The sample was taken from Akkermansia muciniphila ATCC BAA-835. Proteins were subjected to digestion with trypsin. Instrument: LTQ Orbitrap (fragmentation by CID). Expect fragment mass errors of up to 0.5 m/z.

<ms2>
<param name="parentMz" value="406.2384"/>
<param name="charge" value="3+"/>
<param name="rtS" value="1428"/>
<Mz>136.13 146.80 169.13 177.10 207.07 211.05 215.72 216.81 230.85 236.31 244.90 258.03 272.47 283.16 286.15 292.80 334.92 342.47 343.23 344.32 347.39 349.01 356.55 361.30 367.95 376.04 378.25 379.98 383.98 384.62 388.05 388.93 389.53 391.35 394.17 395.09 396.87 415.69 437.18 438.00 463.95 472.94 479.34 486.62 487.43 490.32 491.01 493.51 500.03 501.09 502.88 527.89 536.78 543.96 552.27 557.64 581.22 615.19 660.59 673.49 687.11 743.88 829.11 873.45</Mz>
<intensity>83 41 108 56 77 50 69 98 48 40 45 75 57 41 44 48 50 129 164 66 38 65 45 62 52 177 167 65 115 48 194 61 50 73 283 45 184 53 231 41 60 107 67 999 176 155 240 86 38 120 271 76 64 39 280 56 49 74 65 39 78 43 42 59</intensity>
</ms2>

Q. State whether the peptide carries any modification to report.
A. No modification to report.

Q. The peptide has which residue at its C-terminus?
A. Residue: lysine (K).

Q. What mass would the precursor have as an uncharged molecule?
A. (m/z − 1.00728) × 3 = 1215.693 Da.

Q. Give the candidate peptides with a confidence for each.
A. IMVAEAVDLKK (near certain)

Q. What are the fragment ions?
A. y3 (388.05), y3 iso1 (388.93), y8^2+ (437.18), y9^2+ (486.62), y10^2+ (552.27), b6 (615.19), y6 (673.49), y8 (873.45)

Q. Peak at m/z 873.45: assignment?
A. For m/z 873.45, the assignment is y8: the last 8 residues (AEAVDLKK), charge 1+.

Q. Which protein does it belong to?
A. Succinate--CoA ligase [ADP-forming] subunit beta (sucC, B2UMH5), residues 103 to 113.